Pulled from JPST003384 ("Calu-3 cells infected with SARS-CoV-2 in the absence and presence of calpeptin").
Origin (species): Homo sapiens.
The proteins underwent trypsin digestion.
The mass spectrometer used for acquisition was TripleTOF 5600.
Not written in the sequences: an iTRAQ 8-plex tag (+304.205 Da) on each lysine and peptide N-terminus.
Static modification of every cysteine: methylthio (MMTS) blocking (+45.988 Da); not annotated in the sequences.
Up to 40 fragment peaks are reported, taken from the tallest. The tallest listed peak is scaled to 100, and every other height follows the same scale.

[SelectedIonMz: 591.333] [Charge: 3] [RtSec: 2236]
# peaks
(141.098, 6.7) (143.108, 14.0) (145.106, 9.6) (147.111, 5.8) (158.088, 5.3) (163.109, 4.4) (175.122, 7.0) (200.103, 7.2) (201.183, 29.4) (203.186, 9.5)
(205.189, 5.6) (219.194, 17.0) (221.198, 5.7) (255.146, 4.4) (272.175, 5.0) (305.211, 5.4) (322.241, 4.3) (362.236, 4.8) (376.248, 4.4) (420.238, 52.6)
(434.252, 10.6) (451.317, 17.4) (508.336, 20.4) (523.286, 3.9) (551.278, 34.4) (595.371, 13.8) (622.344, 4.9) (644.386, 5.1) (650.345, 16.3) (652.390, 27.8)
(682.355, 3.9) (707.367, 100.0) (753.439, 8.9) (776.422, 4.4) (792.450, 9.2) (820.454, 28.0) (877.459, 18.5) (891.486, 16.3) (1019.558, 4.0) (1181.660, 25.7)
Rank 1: DMVGIAQTGSGK
Chance of being right: 99%
Modified residues: only the fixed ones; Monoisotopic mass: 1770.9759 Da; Bond coverage: 11 of 11; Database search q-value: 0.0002; Species: Homo sapiens; Precursor neutral mass: 1770.977 Da; Order taken from the database: none
Fragment assignments: int AQ 200.103; tag ion 305.211; b1 420.238; y1 451.317; y2 508.336; a2 523.286; b2 551.278; y3 595.371; a3 622.344; b3 650.345; y4 652.390; b4 707.367; y5 753.439; b5 820.454; b6 891.486; b7 1019.558